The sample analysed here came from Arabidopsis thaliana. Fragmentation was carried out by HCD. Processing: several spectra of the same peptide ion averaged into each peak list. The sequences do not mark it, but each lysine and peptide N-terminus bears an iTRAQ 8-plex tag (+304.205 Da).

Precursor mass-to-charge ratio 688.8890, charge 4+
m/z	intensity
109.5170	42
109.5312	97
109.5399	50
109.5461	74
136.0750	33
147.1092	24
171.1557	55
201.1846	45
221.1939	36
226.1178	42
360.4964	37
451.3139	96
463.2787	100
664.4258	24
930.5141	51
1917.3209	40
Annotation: y1 +K at 451.31, y3 +NV at 664.43, b2 +GT at 463.28, b6 at 930.51
Putative peptide: GTPQIEVTFEVDANGILNVK (confidence 60%)